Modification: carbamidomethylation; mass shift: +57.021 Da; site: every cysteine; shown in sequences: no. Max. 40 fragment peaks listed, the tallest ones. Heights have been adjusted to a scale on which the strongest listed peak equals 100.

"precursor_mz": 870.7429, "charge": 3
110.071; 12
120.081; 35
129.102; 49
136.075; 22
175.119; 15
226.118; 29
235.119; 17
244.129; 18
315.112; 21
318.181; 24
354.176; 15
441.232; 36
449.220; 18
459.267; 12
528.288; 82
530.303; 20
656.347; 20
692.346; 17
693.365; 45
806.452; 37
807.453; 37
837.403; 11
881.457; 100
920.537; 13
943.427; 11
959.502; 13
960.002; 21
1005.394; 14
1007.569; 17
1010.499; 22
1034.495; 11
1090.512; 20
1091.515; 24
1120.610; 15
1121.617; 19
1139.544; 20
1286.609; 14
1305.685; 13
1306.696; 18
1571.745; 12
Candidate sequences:
#1 IFGMIYPGCPSTFEEPQQPQQR - 0.99
Calculated mass: 2609.2043 Da
Cleavages seen: 11 of 21
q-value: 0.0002
From protein: Glycinin G1 (GY1, P04776)
Protein's organism: Glycine max
Precursor neutral mass: 2609.207 Da
Cleavage: one end was not made by the enzyme
Residues the ladder does not order: I1-G3, I5-Y6, P7-C9, P10-T12, P16-Q17, P19-Q21
Explained peaks:
m/z 120.081: immonium F
m/z 136.075: immonium Y
m/z 175.119: y1
m/z 226.118: internal PQ
m/z 315.112: internal PGC
m/z 318.181: b3
m/z 354.176: internal PQQ
m/z 441.232: y7(2+)
m/z 449.220: b4
m/z 528.288: y4
m/z 656.347: y5
m/z 881.457: y7
m/z 943.427: y16(2+)
m/z 1010.499: y8
m/z 1139.544: y9
m/z 1286.609: y10
m/z 1571.745: y13

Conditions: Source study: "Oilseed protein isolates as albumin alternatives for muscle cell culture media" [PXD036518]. The protein sample was treated with trypsin for digestion. Data were collected with HCD fragmentation on Orbitrap Exploris 480.